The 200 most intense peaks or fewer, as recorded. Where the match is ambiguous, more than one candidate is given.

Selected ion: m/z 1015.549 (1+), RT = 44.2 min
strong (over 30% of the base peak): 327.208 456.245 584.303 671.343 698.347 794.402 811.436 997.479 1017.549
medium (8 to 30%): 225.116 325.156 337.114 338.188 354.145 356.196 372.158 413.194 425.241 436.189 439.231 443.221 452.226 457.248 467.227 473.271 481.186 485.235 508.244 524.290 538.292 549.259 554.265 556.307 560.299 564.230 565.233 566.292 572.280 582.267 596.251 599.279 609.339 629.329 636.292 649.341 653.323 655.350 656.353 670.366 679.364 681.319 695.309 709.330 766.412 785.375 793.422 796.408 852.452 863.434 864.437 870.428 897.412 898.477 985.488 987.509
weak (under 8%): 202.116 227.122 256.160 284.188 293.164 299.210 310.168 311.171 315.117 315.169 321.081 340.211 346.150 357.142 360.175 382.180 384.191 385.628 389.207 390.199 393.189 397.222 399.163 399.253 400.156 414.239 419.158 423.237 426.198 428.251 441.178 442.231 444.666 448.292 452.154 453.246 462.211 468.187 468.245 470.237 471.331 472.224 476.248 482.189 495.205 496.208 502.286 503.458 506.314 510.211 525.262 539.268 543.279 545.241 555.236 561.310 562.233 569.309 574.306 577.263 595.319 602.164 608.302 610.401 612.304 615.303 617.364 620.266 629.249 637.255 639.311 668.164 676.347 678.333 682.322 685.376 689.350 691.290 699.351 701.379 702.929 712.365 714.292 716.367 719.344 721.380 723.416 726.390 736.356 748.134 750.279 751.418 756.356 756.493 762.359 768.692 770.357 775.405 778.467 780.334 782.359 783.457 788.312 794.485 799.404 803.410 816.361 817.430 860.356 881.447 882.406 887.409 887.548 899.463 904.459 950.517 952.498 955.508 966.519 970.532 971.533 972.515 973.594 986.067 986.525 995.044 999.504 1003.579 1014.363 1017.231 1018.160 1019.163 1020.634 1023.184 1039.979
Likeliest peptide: NLVEQNISV
Confidence: 98%
Monoisotopic mass: 1014.5346 Da | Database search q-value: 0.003 | From protein: Ubiquitin carboxyl-terminal hydrolase BAP1 (BAP1, Q92560) | Protein positions: 690-698 | Taxon: Homo sapiens | Precursor neutral mass: 1014.542 Da
Peak assignments:
811.436	b7
584.303	b5
698.347	b6
794.402	b7-NH3
327.208	b3
456.245	b4
671.343	y6-H2O
485.235	int. EQNI
439.231	b4-NH3
560.299	y5
556.307	a5
356.196	int. QNI
566.292	b5-H2O
681.319	b6-NH3
898.477	b8
443.221	int. QNIS
793.422	b7-H2O
299.210	a3
682.322	b6-NH3 13C
543.279	y5-NH3
689.350	y6
428.251	a4
699.351	b6 13C
315.169	int. NIS
414.239	y4-H2O
881.447	b8-NH3
561.310	y5 13C

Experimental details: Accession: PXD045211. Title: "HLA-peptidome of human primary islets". The sample was sourced from Homo sapiens. Sample details: material: pancreatic islets; clinical group: non-diabetic donor; treatment: none (untreated); extract: HLA class I-bound peptides (W6/32 immunoprecipitation). Was there a digestion step? No, the peptides were measured without protease treatment. Instrument = timsTOF SCP.